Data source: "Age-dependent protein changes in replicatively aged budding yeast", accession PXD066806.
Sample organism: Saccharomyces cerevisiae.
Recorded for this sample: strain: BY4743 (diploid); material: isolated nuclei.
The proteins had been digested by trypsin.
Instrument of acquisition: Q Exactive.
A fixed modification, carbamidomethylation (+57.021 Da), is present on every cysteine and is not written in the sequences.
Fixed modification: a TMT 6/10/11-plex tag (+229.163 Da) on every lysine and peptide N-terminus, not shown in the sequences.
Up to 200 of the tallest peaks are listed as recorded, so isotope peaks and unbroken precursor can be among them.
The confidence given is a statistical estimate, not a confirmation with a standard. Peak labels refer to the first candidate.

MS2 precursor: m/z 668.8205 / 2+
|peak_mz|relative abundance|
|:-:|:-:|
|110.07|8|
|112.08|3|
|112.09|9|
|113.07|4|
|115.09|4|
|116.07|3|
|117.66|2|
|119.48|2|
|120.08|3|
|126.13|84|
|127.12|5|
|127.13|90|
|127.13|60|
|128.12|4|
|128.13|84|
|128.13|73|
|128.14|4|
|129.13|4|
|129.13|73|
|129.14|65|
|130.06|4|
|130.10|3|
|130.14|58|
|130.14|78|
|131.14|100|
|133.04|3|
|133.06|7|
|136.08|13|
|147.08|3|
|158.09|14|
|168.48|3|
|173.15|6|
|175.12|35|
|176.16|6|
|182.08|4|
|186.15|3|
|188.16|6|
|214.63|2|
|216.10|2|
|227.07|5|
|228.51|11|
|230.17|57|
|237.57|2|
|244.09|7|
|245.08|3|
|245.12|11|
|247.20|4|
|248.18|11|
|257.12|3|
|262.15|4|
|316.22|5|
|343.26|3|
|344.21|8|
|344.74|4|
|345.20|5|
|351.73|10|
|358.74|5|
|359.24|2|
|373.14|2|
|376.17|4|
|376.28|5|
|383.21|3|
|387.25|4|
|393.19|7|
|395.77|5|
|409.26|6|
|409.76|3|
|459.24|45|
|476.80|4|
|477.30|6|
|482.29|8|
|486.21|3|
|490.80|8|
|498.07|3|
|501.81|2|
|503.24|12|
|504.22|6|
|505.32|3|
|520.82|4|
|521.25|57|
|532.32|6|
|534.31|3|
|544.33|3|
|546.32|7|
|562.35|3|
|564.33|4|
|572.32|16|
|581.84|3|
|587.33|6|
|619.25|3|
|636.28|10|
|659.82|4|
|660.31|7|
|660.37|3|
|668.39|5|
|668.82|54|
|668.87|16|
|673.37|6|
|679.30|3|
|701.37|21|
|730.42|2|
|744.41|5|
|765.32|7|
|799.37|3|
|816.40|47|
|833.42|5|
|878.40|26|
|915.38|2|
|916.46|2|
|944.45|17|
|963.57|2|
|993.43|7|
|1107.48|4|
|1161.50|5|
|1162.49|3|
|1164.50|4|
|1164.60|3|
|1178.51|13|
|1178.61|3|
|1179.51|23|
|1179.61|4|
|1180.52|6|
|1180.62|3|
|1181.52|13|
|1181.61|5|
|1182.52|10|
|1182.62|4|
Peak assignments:
mz,ion
112.09,Imm-R-NH3
126.13,reporter
127.12,reporter
127.13,reporter
127.13,reporter
128.12,reporter
128.13,reporter
128.13,reporter
128.14,reporter
129.13,reporter
129.13,reporter
129.14,reporter
130.14,reporter
130.14,reporter
131.14,reporter
158.09,y1-NH3
175.12,y1
216.10,internal DQ-CO
227.07,internal ED-H2O
230.17,tag ion
244.09,internal DQ
245.08,internal ED
245.12,y2-NH3
262.15,y2
316.22,a1
344.21,b1
373.14,internal EDQ
376.17,y3-NH3
393.19,y3
459.24,b2
503.24,y4-H2O
504.22,y4-NH3
521.25,y4
544.33,a3
572.32,b3
619.25,y5-NH3
636.28,y5
659.82,parent-H2O 2+
660.31,parent-NH3 2+
668.82,parent 2+
673.37,a4
701.37,b4
765.32,y6
799.37,b5-NH3
816.40,b5
878.40,y7
916.46,a6
944.45,b6
993.43,y8
Assignment: NDLEDQMSR
ID confidence: 99%
Mods: only the fixed ones | Monoisotopic mass: 1335.6292 Da | Precursor mass error: -2.0 ppm | Cleavages seen: 8 of 8 | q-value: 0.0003 | From protein: WD repeat-containing protein JIP5 (JIP5, Q06214) | Protein positions: 312-320 | Order not fixed by the main ion series: none